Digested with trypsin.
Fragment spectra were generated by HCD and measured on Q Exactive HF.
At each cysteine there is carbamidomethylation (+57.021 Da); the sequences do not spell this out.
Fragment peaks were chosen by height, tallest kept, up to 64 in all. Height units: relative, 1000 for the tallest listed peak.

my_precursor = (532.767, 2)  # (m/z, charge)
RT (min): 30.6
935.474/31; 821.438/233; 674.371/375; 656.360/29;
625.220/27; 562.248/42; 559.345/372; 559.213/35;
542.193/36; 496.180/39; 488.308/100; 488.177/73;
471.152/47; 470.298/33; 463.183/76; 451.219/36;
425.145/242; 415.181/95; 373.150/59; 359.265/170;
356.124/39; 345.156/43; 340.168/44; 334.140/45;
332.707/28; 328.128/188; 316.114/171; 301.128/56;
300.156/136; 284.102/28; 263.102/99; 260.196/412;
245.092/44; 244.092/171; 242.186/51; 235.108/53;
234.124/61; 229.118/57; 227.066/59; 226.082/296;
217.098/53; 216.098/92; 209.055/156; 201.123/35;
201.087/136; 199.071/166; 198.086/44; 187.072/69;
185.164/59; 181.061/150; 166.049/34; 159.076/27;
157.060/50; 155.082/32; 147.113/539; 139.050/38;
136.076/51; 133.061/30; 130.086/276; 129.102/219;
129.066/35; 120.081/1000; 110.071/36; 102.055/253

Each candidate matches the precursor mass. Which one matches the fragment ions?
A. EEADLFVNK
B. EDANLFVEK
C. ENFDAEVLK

The answer is C, ENFDAEVLK. The matched b and y ions number 2 for A, 3 for B and 9 for C.

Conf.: secure, 99%
Assignments: a1 (102.06) | imm(F) (120.08) | y1-H2O (129.10) | y1-NH3 (130.09) | y1 (147.11) | int. DA-CO (159.08) | int. DA (187.07) | int. AE (201.09) | int. EV-CO (201.12) | a2 (216.10) | b2-H2O (226.08) | b2-NH3 (227.07) | int. EV (229.12) | int. FD-CO (235.11) | y2-H2O (242.19) | b2 (244.09) | y2 (260.20) | int. FD (263.10) | int. AEV (300.16) | int. DAE (316.11) | int. FDA (334.14) | y3 (359.27) | b3-H2O (373.15) | int. DAEV (415.18) | int. FDAE (463.18) | y4-H2O (470.30) | b4-H2O (488.18) | y4 (488.31) | b5-H2O (559.21) | y5 (559.35) | y6-H2O (656.36) | y6 (674.37) | y7 (821.44) | y8 (935.47)